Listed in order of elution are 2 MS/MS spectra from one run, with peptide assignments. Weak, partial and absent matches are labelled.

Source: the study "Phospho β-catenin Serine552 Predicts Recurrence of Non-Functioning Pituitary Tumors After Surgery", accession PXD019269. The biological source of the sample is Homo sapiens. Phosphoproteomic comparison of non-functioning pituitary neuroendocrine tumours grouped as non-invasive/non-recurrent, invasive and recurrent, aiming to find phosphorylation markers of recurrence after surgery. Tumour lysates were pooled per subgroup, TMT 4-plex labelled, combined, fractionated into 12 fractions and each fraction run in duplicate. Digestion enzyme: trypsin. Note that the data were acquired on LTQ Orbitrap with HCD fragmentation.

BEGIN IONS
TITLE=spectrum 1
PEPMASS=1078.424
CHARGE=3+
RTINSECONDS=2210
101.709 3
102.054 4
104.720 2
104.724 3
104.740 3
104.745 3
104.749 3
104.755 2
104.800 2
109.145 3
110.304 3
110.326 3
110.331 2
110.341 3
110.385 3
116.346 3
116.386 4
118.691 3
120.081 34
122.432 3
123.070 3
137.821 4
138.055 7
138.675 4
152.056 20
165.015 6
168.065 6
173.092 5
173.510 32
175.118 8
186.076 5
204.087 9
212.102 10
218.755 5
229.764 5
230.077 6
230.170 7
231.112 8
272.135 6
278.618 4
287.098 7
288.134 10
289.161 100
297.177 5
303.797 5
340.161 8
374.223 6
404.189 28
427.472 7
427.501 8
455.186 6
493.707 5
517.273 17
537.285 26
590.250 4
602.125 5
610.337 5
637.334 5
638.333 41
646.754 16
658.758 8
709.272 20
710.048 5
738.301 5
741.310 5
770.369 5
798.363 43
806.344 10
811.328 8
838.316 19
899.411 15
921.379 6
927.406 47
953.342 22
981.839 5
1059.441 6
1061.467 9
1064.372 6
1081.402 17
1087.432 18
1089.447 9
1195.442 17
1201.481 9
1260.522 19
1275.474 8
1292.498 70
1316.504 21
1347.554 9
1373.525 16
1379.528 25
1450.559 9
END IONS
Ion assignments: no ion series assigned
Putative peptide: unknown

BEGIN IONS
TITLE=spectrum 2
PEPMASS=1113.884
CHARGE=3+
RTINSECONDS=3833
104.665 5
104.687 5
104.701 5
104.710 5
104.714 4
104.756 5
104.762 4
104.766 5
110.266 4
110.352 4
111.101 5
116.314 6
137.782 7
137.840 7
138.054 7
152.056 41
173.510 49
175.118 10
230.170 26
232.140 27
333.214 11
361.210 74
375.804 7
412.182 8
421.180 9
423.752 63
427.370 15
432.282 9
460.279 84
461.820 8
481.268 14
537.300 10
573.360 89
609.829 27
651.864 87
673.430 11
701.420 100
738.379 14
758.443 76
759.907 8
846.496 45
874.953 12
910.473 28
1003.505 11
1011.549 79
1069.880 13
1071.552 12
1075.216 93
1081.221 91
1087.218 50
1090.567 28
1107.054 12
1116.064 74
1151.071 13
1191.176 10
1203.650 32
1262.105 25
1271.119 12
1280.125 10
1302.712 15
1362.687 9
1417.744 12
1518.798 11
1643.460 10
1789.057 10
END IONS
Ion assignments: 175.118 -> y1, 232.140 -> y2, 846.496 -> y5, 423.752 -> y5^2+, 481.268 -> y6^2+, 1090.567 -> y7, 1203.650 -> y8, 1302.712 -> y9, 651.864 -> y9^2+, 1417.744 -> y10, 1518.798 -> y11, 759.907 -> y11^2+, 874.953 -> y13^2+, 910.473 -> y14^2+, 1003.505 -> y16^2+, 1116.064 -> y18^2+, 361.210 -> b1, 460.279 -> b2, 573.360 -> b3, 701.420 -> b4, 758.443 -> b5, 1107.054 -> y18-H2O^2+, 1271.119 -> y22-H3PO4^2+, 1011.549 -> b8-H3PO4, 333.214 -> a1, 432.282 -> a2, 673.430 -> a4, 1081.221 -> prec-H3PO4^3+, 412.182 -> PQGE internal, 230.170 -> intact tag
Putative peptide: [TMT6plex]-MVIQGPSS[Phospho]PQGEAMVTDVLEDQK[TMT6plex]EGR
Match probability: 80%
Lower-ranked matches: [TMT6plex]-MVIQGPS[Phospho]SPQGEAMVTDVLEDQK[TMT6plex]EGR, 15%
The peaks do not settle the modification site.
Source protein: TP53-binding protein 1 (TP53BP1, Q12888)
Residues: 1107-1132